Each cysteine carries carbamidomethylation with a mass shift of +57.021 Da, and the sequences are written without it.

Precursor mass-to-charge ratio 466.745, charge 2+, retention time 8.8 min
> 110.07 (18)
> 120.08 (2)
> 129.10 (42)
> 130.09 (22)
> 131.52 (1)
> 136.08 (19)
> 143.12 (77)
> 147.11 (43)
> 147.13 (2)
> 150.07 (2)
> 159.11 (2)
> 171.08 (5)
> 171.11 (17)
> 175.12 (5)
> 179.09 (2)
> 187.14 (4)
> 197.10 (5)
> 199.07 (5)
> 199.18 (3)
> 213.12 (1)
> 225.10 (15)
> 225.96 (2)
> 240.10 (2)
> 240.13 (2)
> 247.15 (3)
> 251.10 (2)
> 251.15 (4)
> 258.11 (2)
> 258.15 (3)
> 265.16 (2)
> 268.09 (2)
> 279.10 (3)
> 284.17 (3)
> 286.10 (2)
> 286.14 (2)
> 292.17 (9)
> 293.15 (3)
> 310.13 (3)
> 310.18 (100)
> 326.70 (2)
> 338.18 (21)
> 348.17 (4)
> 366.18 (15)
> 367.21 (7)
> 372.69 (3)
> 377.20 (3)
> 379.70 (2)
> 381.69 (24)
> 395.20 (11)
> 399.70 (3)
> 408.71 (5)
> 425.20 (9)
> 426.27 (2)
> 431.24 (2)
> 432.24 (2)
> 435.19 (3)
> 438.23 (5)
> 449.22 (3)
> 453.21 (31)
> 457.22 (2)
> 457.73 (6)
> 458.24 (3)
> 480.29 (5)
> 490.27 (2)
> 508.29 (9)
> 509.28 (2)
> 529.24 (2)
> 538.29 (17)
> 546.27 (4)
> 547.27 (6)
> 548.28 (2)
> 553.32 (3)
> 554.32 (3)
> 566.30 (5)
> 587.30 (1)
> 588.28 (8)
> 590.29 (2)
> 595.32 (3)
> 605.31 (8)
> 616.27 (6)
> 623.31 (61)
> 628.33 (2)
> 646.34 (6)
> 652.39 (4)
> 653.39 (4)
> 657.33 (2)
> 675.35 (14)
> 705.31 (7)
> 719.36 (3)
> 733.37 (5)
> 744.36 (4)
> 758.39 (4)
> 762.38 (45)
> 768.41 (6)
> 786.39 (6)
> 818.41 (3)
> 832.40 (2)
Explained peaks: y2 at 310.18; a2 at 143.12; b6 at 623.31; y6 at 762.38; y1 at 147.11; y1-H2O at 129.10; int(SHLD) at 453.21; y6(2+) at 381.69; y1-NH3 at 130.09; y5(2+) at 338.18; Imm-Y at 136.08; Imm-H at 110.07; y4 at 538.29; b2 at 171.11; int(SH) at 225.10; int(HLD) at 366.18; y5 at 675.35; b4 at 395.20; b5 at 508.29; y2-H2O at 292.17; y3 at 425.20; b6-H2O at 605.31; a4 at 367.21; int(SH-CO) at 197.10; a5 at 480.29; y7(2+) at 438.23; int(HL) at 251.15; y6-H2O at 744.36; y2-NH3 at 293.15; b4-H2O at 377.20; int(DY) at 279.10; b3 at 258.15; y6-H2O(2+) at 372.69; a6 at 595.32; int(HLDY) at 529.24; int(DY-CO) at 251.10; b5-H2O at 490.27; b3-H2O at 240.13
Match: GLSHLDYK, very strong, 99%
Mods: none; Formula: C42H65N11O13; Monoisotopic mass: 931.4763 Da; Intensity explained: 78%; Bond coverage: 7 of 7; Observed mass: 931.475 Da; Residues the ladder does not order: none

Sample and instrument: The sample was obtained from Scophthalmus maximus. Conditions of this sample: material: liver lipid droplets; time: 48 hours post-injection; treatment: PBS injection (control). The proteins were cleaved with trypsin. The measurements used Q Exactive HF as the mass spectrometer and HCD for fragmentation.